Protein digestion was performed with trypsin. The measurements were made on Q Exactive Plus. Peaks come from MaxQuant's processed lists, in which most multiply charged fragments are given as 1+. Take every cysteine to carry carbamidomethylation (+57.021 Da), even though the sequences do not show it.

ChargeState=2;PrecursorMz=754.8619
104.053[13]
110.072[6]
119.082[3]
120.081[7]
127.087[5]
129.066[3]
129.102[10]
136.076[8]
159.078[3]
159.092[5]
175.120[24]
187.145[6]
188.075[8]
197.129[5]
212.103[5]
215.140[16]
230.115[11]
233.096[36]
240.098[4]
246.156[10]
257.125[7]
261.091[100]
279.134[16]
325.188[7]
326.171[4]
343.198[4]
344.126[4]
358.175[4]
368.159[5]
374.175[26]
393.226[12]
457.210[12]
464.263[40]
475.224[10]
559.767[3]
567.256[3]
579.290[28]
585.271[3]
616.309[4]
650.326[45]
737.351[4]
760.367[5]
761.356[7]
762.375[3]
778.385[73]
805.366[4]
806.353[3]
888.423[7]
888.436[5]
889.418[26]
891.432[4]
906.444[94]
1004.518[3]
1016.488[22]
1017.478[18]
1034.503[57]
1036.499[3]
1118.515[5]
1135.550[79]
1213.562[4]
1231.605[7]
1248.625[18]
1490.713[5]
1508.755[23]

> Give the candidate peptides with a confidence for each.
MELTQQQADAFAR
ID confidence: almost certain
Alternative assignments: -

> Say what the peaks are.
b2 261.091
y8 906.444
y10 1135.550
y7 778.385
y9 1034.503
y6 650.326
y4 464.263
a2 233.096
y5 579.290
y8-NH3 889.418
b3 374.175
y1 175.120
y9-H2O 1016.488
y9-NH3 1017.478
y11 1248.625
int. LT 215.140
imm M 104.053
b4-H2O 457.210
y3 393.226
int. TQ 230.115
y2 246.156
b4 475.224
imm F 120.081
y11-NH3 1231.605
y7-NH3 761.356
int. LTQ-H2O 325.188
int. QQ 257.125
int. LT-CO 187.145
int. TQ-H2O 212.103
y10-NH3 1118.515
y8-H2O 888.436
int. LT-H2O 197.129
y11-NH3++ 616.309
int. TQQ 358.175
int. LTQ 343.198
b5-H2O 585.271
y10-NH3++ 559.767